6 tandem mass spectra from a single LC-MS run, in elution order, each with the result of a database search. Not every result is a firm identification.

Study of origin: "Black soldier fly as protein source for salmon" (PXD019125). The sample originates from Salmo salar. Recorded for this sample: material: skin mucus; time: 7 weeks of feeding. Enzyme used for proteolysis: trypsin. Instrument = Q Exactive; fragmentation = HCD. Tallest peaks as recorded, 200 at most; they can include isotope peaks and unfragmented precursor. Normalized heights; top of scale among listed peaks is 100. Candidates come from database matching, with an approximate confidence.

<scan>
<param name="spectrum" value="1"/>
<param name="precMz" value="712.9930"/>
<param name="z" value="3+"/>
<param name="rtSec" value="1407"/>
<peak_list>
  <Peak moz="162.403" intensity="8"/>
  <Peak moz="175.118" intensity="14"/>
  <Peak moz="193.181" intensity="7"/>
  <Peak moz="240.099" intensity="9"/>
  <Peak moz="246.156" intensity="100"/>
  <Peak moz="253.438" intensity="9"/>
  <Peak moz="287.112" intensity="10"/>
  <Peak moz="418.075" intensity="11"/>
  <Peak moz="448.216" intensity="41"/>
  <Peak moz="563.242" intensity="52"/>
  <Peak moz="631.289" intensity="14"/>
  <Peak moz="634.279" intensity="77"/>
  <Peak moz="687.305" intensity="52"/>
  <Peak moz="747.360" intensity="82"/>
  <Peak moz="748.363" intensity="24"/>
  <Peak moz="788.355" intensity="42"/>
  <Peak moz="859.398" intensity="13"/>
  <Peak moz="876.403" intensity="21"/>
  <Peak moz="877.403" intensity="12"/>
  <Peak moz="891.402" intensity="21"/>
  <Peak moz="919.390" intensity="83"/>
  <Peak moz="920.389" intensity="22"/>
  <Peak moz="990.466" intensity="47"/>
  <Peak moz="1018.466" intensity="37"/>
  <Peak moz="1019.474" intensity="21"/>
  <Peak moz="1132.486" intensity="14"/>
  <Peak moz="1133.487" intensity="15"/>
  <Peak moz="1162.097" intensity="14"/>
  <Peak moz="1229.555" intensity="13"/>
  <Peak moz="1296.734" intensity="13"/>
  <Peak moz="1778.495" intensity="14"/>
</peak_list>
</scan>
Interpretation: ATRNEDTMVNQELADSDAR picked at isotope +1 (prob. 0.98)
Modifications: none; Bond coverage: 12 of 18; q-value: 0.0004; Precursor neutral mass: 2135.957 Da (M+1 peak); Stretches of unproven order: A1-D6, S16-D17
Identified fragments: y1 = 175.12 | y2 = 246.16 | y4 = 448.22 | y5 = 563.24 | y6 = 634.28 | y7 = 747.36 | y8 = 876.40 | b6 = 687.31 | b7 = 788.36 | b8 = 919.39 | b9 = 1018.47 | b10 = 1132.49 | a8 = 891.40 | a9 = 990.47 | y7+i = 748.36 | y8+i = 877.40 | b8+i = 920.39 | b9+i = 1019.47 | b10+i = 1133.49

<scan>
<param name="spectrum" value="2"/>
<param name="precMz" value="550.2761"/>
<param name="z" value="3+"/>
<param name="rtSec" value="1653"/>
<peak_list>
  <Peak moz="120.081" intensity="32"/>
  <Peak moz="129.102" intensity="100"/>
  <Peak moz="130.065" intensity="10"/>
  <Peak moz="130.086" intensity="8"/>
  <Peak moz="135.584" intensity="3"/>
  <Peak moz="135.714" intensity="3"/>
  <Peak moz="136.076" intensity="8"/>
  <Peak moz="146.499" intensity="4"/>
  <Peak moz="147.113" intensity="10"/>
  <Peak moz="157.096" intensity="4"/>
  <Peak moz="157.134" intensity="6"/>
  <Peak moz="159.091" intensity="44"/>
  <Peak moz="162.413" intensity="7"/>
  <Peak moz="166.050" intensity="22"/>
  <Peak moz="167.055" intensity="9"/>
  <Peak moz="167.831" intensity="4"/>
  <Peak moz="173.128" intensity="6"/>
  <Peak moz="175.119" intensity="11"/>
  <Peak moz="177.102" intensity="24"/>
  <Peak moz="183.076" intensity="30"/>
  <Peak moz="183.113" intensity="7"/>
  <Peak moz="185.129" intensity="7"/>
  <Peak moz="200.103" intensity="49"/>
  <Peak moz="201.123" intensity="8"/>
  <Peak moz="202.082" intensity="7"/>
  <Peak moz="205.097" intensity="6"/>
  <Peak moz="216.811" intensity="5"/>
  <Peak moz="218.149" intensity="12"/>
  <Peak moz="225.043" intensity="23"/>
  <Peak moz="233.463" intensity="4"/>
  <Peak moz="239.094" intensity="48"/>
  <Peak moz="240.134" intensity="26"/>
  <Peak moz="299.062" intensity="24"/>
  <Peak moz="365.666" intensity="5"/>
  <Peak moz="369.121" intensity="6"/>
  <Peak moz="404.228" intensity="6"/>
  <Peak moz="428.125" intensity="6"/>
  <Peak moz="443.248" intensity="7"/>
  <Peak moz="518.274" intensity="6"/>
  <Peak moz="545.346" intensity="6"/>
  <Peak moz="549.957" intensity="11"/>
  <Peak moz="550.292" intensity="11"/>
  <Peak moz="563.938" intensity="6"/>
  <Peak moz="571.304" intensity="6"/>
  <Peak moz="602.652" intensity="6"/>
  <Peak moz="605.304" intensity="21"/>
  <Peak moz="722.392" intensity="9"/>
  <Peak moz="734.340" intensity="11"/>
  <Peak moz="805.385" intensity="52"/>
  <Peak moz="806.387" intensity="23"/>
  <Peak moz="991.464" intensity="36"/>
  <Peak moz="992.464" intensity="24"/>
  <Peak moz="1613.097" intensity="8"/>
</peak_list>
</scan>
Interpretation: AQVTEKWAESNWAK picked at isotope +1 (prob. 0.99)
Modifications: none; Bond coverage: 9 of 13; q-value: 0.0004; Precursor neutral mass: 1647.806 Da (M+1 peak); Stretches of unproven order: A1-Q2, V3-K6
Identified fragments: y1 = 147.11 | y2 = 218.15 | y3 = 404.23 | y4 = 518.27 | y5 = 605.30 | y6 = 734.34 | y7 = 805.39 | y8 = 991.46 | b2 = 200.10 | y1-H2O = 129.10 | y1-NH3 = 130.09 | y2-NH3 = 201.12 | b2-NH3 = 183.08 | immonium W = 159.09 | y7+i = 806.39 | y8+i = 992.46

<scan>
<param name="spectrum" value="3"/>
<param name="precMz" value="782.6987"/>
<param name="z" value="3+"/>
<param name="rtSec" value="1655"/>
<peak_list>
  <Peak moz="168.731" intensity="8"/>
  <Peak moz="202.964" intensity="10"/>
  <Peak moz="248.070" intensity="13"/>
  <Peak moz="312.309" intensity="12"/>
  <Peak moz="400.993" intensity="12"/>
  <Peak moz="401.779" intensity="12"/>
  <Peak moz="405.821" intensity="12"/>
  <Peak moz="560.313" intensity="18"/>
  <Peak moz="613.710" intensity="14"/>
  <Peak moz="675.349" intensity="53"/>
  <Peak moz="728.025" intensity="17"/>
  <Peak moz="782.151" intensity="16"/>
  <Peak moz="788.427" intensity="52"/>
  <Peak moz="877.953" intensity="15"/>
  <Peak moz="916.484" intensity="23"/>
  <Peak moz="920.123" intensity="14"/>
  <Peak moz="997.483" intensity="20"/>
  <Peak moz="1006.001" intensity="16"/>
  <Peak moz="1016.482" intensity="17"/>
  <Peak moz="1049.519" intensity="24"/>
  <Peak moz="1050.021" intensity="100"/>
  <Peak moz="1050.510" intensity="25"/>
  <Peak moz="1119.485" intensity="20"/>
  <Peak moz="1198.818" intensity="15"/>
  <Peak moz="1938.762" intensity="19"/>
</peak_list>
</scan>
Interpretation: SC[+57.0215]SQEERLEFYQLDQKER picked at isotope +1 (prob. 0.90)
Modifications: carbamidomethylation on C2; Bond coverage: 7 of 17; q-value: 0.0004; Protein's organism: Salmo salar; Precursor neutral mass: 2345.074 Da (M+1 peak); Stretches of unproven order: S1-C2, Q4-E9, F10-Y11, Q15-R18
Identified fragments: y4 = 560.31 | y5 = 675.35 | y6 = 788.43 | y7 = 916.48 | y15²⁺ = 1006.00 | y16²⁺ = 1049.52 | b2 = 248.07 | b9 = 1119.49 | y15-NH3²⁺ = 997.48 | y16²⁺+i = 1050.02

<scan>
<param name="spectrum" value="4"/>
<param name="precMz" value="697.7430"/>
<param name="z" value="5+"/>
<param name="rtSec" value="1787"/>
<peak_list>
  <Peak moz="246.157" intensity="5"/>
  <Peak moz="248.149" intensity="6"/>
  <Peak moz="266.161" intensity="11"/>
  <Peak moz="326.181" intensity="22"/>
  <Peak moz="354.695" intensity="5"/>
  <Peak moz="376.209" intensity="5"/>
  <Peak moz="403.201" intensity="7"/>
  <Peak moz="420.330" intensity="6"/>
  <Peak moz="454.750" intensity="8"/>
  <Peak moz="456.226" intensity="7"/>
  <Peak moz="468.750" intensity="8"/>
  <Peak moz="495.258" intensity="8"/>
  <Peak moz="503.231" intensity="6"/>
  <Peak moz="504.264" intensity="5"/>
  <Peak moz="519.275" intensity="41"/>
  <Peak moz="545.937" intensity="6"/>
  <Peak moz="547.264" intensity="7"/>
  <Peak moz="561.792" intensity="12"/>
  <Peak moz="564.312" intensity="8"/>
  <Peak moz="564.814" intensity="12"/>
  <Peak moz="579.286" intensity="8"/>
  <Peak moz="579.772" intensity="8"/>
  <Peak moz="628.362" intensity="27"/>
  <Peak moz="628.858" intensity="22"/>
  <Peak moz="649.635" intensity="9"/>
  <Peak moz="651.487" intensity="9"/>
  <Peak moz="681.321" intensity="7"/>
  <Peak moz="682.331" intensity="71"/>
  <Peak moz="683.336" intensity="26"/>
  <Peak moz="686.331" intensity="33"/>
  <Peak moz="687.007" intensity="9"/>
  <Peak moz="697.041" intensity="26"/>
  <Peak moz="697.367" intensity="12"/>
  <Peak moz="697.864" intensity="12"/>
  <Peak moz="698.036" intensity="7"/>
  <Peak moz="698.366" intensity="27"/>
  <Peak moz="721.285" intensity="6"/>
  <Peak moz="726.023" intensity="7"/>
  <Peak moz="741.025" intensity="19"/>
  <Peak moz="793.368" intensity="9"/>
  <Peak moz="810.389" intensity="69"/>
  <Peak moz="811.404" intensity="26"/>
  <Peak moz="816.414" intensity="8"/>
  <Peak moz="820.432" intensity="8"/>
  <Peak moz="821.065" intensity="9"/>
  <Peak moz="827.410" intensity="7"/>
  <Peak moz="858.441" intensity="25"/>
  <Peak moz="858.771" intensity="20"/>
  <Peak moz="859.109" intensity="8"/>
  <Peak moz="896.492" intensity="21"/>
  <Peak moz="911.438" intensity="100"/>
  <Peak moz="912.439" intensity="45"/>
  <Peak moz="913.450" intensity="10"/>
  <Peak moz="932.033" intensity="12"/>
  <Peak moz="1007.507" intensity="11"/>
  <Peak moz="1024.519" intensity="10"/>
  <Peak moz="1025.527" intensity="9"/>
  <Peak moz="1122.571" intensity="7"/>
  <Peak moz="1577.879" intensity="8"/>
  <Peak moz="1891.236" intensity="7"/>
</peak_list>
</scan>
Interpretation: HKQEGVGSLANPEKHSNQDFQQLTQYC[+57.0215]LAR picked at isotope +1 (prob. 0.85); another sequence or form (prob. 0.15)
Modifications: carbamidomethylation on C27; Bond coverage: 10 of 29; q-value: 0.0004; Protein's organism: Salmo salar; Precursor neutral mass: 3483.679 Da (M+1 peak); Stretches of unproven order: H1-K2, Q3-L9, N11-D19, F20-Q22, C27-L28, A29-R30
Identified fragments: y2 = 246.16 | y4 = 519.28 | y5 = 682.33 | y6 = 810.39 | y7 = 911.44 | y7²⁺ = 456.23 | y8 = 1024.52 | b2 = 266.16 | b9²⁺ = 468.75 | b10 = 1007.51 | b10²⁺ = 504.26 | b19³⁺ = 686.33 | y6-NH3 = 793.37 | b2-H2O = 248.15 | b3-H2O = 376.21 | b8-H2O²⁺ = 403.20 | b10-H2O²⁺ = 495.26 | int. PEKHS = 579.29 | y5+i = 683.34 | y7+i = 912.44 | y7+2i = 913.45 | y8+i = 1025.53

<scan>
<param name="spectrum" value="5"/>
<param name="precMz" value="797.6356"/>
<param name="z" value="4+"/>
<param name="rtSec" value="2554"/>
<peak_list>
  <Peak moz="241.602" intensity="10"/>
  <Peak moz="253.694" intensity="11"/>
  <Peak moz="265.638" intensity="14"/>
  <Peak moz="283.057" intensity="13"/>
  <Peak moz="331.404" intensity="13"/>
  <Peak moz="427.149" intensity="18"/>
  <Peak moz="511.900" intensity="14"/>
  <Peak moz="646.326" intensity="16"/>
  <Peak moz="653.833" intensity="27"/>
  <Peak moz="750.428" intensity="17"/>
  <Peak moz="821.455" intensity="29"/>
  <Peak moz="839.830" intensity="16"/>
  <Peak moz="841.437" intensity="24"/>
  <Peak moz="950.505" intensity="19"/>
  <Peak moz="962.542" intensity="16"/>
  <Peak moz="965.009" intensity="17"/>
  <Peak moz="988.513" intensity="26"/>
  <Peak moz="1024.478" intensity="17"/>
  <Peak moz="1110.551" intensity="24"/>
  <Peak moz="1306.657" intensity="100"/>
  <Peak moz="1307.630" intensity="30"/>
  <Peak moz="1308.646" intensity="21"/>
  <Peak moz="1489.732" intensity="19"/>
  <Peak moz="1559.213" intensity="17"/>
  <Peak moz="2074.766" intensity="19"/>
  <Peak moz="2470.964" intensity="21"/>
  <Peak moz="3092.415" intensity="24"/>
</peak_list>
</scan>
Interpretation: TGGKPVETAFVDNDGIYDPVC[+57.0215]EATGAFRAK picked at isotope +2 (prob. 0.55); another sequence or form (prob. 0.45)
Precursor neutral mass: 3186.513 Da (M+2 peak)
Identified fragments: y7 = 750.43 | y8 = 821.46 | y9 = 950.51 | y10 = 1110.55 | y12 = 1306.66 | y12²⁺ = 653.83 | b9 = 841.44 | b10 = 988.51

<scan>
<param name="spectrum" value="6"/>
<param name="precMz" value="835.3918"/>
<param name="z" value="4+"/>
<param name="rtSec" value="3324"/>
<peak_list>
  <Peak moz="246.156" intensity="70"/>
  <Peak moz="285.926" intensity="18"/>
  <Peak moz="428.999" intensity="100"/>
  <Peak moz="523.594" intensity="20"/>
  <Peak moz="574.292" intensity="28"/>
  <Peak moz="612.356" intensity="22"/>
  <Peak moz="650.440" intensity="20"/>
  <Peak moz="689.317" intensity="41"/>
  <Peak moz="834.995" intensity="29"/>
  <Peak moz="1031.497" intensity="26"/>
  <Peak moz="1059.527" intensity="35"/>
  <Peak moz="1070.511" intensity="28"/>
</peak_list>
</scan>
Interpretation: VGPDTERVYDDDFFESLHGVANALDNVDAR picked at isotope +2 (prob. 0.60); another sequence or form (prob. 0.40)
Precursor neutral mass: 3337.538 Da (M+2 peak)
Identified fragments: y2 = 246.16 | y5 = 574.29 | y6 = 689.32